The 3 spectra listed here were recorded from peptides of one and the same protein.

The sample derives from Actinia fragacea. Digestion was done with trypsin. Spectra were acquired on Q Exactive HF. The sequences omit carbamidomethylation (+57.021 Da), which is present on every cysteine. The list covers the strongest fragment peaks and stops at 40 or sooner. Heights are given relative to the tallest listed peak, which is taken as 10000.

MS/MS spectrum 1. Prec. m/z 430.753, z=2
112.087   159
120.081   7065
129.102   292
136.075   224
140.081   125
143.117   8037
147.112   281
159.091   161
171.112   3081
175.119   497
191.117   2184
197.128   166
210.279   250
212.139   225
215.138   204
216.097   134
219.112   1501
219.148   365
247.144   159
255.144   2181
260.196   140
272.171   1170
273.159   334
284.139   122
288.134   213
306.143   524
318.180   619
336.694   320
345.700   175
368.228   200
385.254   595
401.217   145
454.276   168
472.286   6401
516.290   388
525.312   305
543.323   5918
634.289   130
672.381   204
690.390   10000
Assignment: AVFASLPR
Estimated probability: 99%
Assigned peaks:
112.087   159 immonium R-NH3
120.081   7065 immonium F
129.102   292 unknown
136.075   224 unknown
140.081   125 unknown
143.117   8037 a2
147.112   281 unknown
159.091   161 unknown
171.112   3081 b2
175.119   497 y1
191.117   2184 internal-FA-CO
197.128   166 unknown
210.279   250 unknown
212.139   225 unknown
215.138   204 unknown
216.097   134 unknown
219.112   1501 internal-FA
219.148   365 internal-VF-CO
247.144   159 internal-VF
255.144   2181 y2-NH3
260.196   140 unknown
272.171   1170 y2
273.159   334 unknown
284.139   122 unknown
288.134   213 internal-FAS-H2O
306.143   524 internal-FAS
318.180   619 b3
336.694   320 y6-H2O^2+
345.700   175 y6^2+
368.228   200 y3-NH3
385.254   595 y3
401.217   145 unknown
454.276   168 y4-H2O
472.286   6401 y4
516.290   388 unknown
525.312   305 y5-H2O
543.323   5918 y5
634.289   130 unknown
672.381   204 y6-H2O
690.390   10000 y6

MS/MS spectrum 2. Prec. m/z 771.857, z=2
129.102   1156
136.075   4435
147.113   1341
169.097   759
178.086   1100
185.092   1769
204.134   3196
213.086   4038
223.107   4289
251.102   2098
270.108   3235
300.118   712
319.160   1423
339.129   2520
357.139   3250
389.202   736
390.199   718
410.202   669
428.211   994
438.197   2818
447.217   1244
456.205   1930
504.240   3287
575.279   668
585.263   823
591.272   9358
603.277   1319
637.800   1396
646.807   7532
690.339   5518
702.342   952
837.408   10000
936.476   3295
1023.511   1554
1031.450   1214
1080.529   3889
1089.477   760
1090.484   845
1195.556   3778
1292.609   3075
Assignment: YSPDGSVFVSGGADGK
Estimated probability: 99%
Assigned peaks:
129.102   1156 y1-H2O
136.075   4435 immonium Y
147.113   1341 y1
169.097   759 unknown
178.086   1100 unknown
185.092   1769 internal-SP
204.134   3196 y2
213.086   4038 internal-PD
223.107   4289 a2
251.102   2098 b2
270.108   3235 internal-PDG
300.118   712 internal-SPD
319.160   1423 y3
339.129   2520 unknown
357.139   3250 internal-SPDG
389.202   736 unknown
390.199   718 y4
410.202   669 y9-H2O^2+
428.211   994 unknown
438.197   2818 unknown
447.217   1244 y5
456.205   1930 internal-PDGSV
504.240   3287 y6
575.279   668 unknown
585.263   823 unknown
591.272   9358 y7
603.277   1319 internal-PDGSVF
637.800   1396 y14-H2O^2+
646.807   7532 y14^2+
690.339   5518 y8
702.342   952 unknown
837.408   10000 y9
936.476   3295 y10
1023.511   1554 y11
1031.450   1214 unknown
1080.529   3889 y12
1089.477   760 unknown
1090.484   845 unknown
1195.556   3778 y13
1292.609   3075 y14

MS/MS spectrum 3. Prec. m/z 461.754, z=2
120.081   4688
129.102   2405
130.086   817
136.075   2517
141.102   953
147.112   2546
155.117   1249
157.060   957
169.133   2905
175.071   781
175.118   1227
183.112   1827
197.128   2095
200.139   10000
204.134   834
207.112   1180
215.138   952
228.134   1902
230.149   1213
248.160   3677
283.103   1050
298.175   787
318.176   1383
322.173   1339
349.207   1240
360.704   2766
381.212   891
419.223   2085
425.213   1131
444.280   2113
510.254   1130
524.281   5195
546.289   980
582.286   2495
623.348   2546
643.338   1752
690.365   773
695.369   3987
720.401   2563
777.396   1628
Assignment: NILYTNGK
Estimated probability: 99%
Assigned peaks:
120.081   4688 unknown
129.102   2405 y1-H2O
130.086   817 y1-NH3
136.075   2517 immonium Y
141.102   953 unknown
147.112   2546 y1
155.117   1249 unknown
157.060   957 unknown
169.133   2905 unknown
175.071   781 unknown
175.118   1227 unknown
183.112   1827 unknown
197.128   2095 unknown
200.139   10000 a2
204.134   834 y2
207.112   1180 unknown
215.138   952 unknown
228.134   1902 b2
230.149   1213 unknown
248.160   3677 unknown
283.103   1050 unknown
298.175   787 unknown
318.176   1383 y3
322.173   1339 unknown
349.207   1240 unknown
360.704   2766 unknown
381.212   891 unknown
419.223   2085 y4
425.213   1131 unknown
444.280   2113 unknown
510.254   1130 unknown
524.281   5195 unknown
546.289   980 unknown
582.286   2495 y5
623.348   2546 unknown
643.338   1752 unknown
690.365   773 unknown
695.369   3987 y6
720.401   2563 unknown
777.396   1628 unknown

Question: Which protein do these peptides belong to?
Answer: Actin-interacting protein 1 (LOC116298675, A0A6P8ICY5, Actinia tenebrosa).

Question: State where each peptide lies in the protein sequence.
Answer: AVFASLPR (7-14), NILYTNGK (31-38), YSPDGSVFVSGGADGK (197-212).

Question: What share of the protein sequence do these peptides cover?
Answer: The peptides cover 32 of the 607 residues, i.e. 5%.